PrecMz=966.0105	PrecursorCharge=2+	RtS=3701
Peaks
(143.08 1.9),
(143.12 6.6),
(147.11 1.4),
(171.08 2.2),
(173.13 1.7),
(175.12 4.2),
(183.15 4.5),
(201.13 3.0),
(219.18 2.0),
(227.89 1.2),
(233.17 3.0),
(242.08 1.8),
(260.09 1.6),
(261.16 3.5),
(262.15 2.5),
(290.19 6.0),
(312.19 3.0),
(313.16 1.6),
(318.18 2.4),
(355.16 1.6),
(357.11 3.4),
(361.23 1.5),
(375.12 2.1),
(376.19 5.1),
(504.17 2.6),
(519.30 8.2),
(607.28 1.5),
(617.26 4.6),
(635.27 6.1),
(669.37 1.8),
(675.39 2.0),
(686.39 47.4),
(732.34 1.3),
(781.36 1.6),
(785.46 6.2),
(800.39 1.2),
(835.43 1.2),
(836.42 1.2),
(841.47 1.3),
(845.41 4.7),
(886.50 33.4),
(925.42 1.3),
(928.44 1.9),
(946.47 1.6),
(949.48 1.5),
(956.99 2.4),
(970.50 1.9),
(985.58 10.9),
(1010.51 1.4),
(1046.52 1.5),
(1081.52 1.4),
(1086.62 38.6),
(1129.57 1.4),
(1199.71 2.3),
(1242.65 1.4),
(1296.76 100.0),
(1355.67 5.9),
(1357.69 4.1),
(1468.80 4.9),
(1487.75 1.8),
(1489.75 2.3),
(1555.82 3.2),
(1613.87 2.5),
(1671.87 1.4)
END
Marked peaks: 173.13 = int(TV-CO) | 175.12 = y(1)+ | 201.13 = int(TV) | 233.17 = a(2)+ | 242.08 = int(SD[Carbamidomethyl]-H2O) | 260.09 = int(SD[Carbamidomethyl]) | 261.16 = b(2)+ | 262.15 = y(2)+ | 312.19 = int(PIT) | 357.11 = int(DSD[Carbamidomethyl]-H2O) | 361.23 = y(3)+ | 375.12 = int(DSD[Carbamidomethyl]) | 376.19 = b(3)+ | 607.28 = a(5)+ | 617.26 = b(5)-H2O+ | 635.27 = b(5)+ | 669.37 = y(6)-NH3+ | 686.39 = y(6)+ | 785.46 = y(7)+ | 845.41 = b(7)+ | 886.50 = y(8)+ | 928.44 = b(8)-H2O+ | 946.47 = b(8)+ | 985.58 = y(9)+ | 1086.62 = y(10)+ | 1199.71 = y(11)+ | 1296.76 = y(12)+ | 1468.80 = y(13)+ | 1555.82 = y(14)+
Matches:
1) LFDSD[Carbamidomethyl]PITVTVPVEVSR - 85%
2) [Carbamidomethyl]-LFDSDPITVTVPVEVSR - 5%
Mods: carbamidomethylation on D5; Calculated monoisotopic mass: 1930.0048 Da; Precursor error: +0.9 ppm; Intensity explained: 78%; Cleavages seen: 13 of 16; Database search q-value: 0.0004; Organism: Homo sapiens

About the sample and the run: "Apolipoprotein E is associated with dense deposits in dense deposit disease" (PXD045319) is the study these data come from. This sample is of Homo sapiens origin. Conditions of this sample: material: laser-microdissected glomeruli (FFPE kidney biopsy); clinical group: dense deposit disease. Enzyme: trypsin.